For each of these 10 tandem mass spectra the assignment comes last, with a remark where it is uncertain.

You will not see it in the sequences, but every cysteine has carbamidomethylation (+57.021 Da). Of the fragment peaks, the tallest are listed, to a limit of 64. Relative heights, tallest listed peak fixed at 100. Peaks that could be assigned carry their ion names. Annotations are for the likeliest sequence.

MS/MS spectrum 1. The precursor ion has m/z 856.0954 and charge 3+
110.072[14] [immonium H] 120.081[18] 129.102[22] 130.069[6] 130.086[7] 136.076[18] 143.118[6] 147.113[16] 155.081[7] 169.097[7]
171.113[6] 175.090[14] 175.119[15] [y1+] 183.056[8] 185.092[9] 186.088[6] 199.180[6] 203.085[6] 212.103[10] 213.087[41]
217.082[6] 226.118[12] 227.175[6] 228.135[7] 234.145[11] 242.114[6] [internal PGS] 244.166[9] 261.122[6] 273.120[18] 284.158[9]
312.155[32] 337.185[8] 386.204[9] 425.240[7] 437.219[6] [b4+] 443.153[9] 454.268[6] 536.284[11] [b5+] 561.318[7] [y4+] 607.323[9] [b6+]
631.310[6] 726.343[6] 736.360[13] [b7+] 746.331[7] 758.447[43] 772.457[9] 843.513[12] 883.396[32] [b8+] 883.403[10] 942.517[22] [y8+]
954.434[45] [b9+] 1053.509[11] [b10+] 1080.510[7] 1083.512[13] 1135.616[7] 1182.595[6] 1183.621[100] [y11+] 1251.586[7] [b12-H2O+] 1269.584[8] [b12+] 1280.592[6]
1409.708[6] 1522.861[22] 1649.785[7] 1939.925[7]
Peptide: HGLEVAEM[Oxidation]AVSELPGSPNAVWTVR selected as M+1
Confidence in the match: 0.99
Lower-ranked matches: n/a
Modifications: oxidation on M8

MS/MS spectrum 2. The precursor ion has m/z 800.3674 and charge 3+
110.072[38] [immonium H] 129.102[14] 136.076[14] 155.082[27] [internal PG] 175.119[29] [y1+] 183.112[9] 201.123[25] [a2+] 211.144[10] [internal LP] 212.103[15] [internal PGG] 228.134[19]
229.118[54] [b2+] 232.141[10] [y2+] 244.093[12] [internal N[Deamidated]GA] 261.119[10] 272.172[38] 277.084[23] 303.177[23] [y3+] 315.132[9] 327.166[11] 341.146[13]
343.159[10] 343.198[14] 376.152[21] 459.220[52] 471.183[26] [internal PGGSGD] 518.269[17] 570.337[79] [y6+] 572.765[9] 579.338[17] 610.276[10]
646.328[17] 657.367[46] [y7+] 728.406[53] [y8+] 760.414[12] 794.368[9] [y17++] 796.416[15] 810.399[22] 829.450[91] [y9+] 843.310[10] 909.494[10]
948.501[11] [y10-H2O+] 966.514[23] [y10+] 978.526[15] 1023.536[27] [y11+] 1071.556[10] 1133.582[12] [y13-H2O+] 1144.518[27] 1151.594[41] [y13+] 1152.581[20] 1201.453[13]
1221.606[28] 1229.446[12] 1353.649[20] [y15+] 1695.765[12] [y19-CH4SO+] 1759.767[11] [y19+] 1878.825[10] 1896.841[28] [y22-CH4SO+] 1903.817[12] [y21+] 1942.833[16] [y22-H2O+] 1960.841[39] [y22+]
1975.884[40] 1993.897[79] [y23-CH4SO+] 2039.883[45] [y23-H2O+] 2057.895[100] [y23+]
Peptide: LDLPGGSGDSM[Oxidation]SN[Deamidated]GAGHTASPGIAGR
Confidence in the match: 0.95
Lower-ranked matches: n/a
Modifications: oxidation on M11 and deamidation on N13

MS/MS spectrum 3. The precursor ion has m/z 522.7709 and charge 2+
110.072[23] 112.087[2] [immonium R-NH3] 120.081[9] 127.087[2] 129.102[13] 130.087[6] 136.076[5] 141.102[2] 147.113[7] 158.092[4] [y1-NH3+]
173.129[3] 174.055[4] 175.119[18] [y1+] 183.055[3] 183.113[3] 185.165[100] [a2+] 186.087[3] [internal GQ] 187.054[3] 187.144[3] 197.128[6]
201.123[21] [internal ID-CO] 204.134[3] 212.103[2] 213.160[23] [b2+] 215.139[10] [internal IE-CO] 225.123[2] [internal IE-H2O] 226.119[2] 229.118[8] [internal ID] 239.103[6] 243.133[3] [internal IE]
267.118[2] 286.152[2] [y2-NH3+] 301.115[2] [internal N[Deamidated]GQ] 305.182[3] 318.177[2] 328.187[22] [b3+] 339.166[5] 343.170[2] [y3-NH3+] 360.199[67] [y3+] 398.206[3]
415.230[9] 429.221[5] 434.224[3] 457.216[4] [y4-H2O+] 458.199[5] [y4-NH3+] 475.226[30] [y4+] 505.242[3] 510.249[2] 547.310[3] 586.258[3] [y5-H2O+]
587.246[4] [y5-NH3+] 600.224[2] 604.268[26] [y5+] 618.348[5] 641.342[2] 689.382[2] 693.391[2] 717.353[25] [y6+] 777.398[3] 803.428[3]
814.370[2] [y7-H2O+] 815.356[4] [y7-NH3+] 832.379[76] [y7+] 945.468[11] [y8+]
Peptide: VIDIEN[Deamidated]GQR
Confidence in the match: 0.99
Lower-ranked matches: n/a
Modifications: deamidation on N6

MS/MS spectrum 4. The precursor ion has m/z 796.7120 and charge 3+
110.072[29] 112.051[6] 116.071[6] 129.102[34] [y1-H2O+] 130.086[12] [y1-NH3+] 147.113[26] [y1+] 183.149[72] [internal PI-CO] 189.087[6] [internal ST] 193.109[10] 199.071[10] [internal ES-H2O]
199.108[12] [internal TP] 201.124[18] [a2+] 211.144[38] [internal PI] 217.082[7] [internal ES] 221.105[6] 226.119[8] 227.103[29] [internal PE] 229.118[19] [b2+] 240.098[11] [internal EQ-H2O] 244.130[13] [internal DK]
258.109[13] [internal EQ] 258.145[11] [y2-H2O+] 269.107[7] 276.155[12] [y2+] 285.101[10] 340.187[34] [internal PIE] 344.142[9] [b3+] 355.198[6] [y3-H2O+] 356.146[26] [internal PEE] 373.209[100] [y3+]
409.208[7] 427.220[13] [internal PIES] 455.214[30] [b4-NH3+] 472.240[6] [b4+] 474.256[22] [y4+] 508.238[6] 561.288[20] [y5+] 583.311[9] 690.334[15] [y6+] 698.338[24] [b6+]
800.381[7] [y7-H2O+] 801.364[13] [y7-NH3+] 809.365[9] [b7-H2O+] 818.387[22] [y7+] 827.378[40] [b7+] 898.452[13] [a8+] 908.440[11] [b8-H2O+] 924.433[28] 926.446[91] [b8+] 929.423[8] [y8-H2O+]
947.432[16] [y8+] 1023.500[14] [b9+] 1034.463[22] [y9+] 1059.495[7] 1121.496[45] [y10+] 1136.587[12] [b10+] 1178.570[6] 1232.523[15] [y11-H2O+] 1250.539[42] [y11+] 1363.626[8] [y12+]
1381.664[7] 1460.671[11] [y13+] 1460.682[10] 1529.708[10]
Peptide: VEDKPEEVPIESSEQESTPEK selected as M+2
Confidence in the match: 0.99
Lower-ranked matches: n/a
Modifications: none

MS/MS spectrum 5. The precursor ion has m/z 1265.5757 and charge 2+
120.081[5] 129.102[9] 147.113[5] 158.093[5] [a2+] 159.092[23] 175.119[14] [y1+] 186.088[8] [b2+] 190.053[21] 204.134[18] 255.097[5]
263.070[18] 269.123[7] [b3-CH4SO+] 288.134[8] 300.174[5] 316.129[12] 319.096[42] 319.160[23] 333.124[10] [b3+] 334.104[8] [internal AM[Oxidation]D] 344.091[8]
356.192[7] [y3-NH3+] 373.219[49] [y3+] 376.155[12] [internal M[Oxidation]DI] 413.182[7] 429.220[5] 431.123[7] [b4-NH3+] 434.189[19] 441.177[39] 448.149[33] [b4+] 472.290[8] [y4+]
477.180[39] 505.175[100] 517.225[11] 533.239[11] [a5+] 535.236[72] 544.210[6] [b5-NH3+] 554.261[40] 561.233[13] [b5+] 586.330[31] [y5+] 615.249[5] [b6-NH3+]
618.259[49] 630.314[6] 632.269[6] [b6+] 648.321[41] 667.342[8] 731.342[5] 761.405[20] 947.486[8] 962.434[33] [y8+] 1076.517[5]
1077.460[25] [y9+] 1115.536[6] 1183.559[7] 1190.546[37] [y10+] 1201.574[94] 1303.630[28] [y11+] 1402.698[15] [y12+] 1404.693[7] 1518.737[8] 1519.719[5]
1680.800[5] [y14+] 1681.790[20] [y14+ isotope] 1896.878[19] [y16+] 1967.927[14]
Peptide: NAM[Oxidation]DIASQ[Deamidated]YDVILDCTDNVPTR selected as M+2
Confidence in the match: 0.85
Lower-ranked matches: NAM[Oxidation]DIASQYDVILDCTDNVPTR selected as M+3 0.05
Modifications: oxidation on M3 and deamidation on Q8

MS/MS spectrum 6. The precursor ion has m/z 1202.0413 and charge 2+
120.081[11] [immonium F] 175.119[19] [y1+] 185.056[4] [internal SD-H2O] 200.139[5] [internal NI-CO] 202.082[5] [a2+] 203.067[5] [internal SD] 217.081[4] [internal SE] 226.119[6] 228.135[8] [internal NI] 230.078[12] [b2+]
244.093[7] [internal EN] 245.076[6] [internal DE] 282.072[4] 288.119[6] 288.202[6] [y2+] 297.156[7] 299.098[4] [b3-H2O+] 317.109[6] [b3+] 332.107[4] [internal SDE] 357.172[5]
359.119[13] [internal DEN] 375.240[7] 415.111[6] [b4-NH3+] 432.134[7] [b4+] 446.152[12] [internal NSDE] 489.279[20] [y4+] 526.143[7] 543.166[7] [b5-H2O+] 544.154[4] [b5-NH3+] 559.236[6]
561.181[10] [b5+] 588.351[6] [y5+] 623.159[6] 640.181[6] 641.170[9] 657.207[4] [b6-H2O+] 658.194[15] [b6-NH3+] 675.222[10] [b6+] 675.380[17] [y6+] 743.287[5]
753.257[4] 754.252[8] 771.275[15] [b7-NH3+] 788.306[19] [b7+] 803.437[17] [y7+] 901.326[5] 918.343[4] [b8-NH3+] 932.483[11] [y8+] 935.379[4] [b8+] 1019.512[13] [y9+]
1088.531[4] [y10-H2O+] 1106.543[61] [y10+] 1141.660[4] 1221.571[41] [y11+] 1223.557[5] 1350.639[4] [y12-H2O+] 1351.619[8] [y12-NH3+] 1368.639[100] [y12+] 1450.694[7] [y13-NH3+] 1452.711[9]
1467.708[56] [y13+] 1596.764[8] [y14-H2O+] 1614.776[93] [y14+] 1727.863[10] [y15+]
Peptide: DNSDENIFVFDSSEQSVNSLR selected as M+1
Confidence in the match: 0.99
Lower-ranked matches: n/a
Modifications: none

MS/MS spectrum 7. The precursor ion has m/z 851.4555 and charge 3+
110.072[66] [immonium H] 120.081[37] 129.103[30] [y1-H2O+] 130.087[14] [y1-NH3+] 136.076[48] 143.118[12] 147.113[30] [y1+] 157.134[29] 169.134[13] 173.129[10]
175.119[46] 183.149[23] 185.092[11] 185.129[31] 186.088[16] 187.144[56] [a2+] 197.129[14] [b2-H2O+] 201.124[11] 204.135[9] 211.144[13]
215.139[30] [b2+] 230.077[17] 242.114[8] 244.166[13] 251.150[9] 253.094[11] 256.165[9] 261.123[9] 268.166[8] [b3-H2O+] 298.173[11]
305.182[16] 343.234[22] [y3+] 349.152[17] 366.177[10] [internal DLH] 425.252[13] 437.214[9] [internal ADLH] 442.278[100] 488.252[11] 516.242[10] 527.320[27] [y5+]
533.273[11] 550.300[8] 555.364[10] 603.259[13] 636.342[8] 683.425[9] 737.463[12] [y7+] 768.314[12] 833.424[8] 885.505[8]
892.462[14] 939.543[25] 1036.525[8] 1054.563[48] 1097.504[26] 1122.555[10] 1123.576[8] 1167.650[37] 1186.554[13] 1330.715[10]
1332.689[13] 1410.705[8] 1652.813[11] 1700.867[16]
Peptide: TLADLHIEGIHDLNNASPLPSPVK selected as M+1
Confidence in the match: 0.60
Lower-ranked matches: LTAEDGVYIQAALLYTARSGQRR 0.10

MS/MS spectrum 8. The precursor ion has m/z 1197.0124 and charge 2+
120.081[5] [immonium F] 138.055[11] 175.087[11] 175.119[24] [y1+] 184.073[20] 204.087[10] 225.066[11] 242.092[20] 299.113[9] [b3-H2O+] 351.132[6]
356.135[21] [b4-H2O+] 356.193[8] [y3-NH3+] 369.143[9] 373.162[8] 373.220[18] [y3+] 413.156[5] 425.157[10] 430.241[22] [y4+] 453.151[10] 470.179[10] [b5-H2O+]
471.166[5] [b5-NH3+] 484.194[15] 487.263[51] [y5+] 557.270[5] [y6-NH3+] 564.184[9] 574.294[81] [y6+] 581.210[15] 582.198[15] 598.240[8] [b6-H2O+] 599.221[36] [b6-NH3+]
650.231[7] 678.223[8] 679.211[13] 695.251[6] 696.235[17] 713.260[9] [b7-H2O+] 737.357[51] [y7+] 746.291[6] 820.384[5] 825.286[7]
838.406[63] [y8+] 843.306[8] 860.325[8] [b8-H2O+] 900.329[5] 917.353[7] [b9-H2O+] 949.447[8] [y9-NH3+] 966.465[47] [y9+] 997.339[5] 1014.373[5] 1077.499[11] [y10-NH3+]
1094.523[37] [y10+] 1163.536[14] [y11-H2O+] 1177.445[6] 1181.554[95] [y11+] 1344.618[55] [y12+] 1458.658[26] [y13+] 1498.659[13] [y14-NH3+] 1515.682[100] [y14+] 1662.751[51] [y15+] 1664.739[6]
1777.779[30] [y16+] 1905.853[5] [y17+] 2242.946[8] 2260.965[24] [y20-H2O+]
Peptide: GGW[Oxidation]GNQDFGNYSQQTYSGGPTR
Confidence in the match: 0.70
Lower-ranked matches: n/a

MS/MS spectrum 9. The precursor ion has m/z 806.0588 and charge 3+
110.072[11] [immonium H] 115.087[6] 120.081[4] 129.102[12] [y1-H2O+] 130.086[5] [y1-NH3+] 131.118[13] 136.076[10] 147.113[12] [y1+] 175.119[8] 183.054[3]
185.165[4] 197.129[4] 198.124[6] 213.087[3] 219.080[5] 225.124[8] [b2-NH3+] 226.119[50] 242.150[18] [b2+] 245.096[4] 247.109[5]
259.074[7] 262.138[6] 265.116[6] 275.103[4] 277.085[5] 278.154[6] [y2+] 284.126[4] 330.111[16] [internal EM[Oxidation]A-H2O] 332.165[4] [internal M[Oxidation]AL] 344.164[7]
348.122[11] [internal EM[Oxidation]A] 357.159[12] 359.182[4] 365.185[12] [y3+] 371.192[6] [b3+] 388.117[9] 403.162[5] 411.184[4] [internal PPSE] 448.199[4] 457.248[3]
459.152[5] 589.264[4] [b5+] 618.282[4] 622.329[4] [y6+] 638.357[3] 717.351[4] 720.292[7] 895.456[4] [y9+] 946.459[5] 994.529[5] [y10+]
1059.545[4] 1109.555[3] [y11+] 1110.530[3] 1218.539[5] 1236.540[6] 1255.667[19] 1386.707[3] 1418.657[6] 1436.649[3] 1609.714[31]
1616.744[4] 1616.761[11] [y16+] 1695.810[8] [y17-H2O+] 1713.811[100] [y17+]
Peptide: LQEM[Oxidation]ALPPSEGHDVTTASGISMK selected as M+1
Confidence in the match: 0.99
Lower-ranked matches: n/a
Modifications: oxidation on M4 | From protein: Centrosomin isoform X1 (LOC118273484, A0A9R0DAP8) | Taxon: Spodoptera frugiperda

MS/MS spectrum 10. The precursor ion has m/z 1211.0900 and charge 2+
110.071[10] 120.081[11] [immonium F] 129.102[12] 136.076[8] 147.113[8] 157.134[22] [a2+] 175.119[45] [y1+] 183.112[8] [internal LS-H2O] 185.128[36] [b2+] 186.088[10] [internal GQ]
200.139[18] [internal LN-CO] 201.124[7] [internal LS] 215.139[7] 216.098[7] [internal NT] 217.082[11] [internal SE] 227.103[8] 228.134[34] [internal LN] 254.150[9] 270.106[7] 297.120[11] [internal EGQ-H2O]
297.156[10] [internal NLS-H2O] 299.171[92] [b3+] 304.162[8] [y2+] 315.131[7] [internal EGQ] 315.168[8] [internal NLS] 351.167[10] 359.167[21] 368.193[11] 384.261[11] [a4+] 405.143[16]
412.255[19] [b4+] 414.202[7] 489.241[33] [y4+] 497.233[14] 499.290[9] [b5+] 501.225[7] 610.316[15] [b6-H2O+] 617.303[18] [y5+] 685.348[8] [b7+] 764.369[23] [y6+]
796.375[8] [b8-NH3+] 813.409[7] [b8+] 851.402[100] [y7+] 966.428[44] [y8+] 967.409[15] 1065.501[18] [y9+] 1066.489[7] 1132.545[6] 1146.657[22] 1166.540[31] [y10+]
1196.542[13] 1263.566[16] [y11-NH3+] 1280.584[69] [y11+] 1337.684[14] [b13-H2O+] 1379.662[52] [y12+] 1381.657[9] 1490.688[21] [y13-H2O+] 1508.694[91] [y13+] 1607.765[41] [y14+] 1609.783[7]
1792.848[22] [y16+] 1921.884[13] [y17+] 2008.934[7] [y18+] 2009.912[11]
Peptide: ALNLSEGQVEVNTVDSFQGQER selected as M+1
Confidence in the match: 0.99
Lower-ranked matches: n/a
Modifications: none

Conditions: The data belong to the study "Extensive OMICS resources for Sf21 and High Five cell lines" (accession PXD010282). Species in the dataset: Spodoptera frugiperda and Trichoplusia ni. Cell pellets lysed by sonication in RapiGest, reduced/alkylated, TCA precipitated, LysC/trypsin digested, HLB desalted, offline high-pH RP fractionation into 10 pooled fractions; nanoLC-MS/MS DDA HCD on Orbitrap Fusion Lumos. Cleavage enzyme: trypsin. Fragment m/z values are singly charged equivalents where a charge could be assigned, and as recorded otherwise.